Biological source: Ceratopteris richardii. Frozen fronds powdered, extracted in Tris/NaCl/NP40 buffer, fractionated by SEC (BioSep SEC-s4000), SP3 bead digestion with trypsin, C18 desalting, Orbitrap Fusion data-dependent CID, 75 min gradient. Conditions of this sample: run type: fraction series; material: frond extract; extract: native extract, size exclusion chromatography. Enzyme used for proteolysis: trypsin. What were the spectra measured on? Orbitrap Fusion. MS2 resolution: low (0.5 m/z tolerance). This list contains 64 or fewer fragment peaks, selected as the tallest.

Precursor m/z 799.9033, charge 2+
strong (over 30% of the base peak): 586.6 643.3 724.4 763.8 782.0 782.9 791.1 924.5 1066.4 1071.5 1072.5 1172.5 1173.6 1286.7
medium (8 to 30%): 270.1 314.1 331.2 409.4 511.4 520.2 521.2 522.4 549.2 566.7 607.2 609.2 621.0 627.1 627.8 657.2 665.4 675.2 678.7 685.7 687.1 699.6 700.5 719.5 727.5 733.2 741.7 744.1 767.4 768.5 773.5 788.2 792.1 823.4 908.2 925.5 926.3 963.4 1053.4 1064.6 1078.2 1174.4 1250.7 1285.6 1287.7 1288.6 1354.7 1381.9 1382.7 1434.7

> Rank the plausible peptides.
EAILTM[Oxidation]TVDDYLAK - 99%

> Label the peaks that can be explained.
b3 = 314.1, y3 = 331.2, y10++ = 586.6, y5 = 609.2, y11++ = 643.3, b6 = 675.2, y6 = 724.4, precursor-H2O++ = 791.1, y7 = 823.4, y8 = 924.5, y8 13C = 925.5, y9 = 1071.5, y9 13C = 1072.5, y10 = 1172.5, y11 = 1285.6, b13-H2O = 1434.7

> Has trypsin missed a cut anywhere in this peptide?
No, none.